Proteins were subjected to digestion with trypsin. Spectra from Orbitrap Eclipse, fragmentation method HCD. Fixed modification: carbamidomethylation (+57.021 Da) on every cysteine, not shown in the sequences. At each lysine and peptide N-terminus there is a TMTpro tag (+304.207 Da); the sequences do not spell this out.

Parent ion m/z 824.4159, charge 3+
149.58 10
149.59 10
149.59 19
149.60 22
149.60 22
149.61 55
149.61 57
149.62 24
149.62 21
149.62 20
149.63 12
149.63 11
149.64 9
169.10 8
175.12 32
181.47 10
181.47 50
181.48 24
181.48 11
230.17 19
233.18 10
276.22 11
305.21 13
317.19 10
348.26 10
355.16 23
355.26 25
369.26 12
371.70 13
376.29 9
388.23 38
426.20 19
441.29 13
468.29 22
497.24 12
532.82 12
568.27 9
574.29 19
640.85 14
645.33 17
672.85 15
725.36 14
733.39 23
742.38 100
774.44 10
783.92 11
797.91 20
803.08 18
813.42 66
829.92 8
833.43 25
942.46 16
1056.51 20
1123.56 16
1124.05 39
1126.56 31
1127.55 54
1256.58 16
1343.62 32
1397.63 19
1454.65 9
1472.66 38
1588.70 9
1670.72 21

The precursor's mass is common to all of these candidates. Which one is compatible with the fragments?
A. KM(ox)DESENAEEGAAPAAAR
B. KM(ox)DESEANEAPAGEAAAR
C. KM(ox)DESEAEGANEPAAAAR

Chosen: B (KM(ox)DESEANEAPAGEAAAR). Matched b and y ions per candidate: 12 for A, 17 for B and 10 for C.

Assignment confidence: very strong
Peak assignments: 175.12 y1, 305.21 cleaved tag, 317.19 y3, 355.16 internal PAGE, 369.26 b1^2, 371.70 y8^2, 388.23 y4, 426.20 internal PAGEA, 497.24 internal PAGEAA, 574.29 y6, 645.33 y7, 672.85 b6^2, 725.36 y8-NH3, 742.38 y8, 803.08 prec-CH4SO^3, 813.42 y9, 829.92 b9^2, 942.46 y10, 1056.51 y11, 1127.55 y12, 1256.58 y13, 1343.62 y14, 1454.65 y15-H2O, 1472.66 y15, 1670.72 y17-CH4SO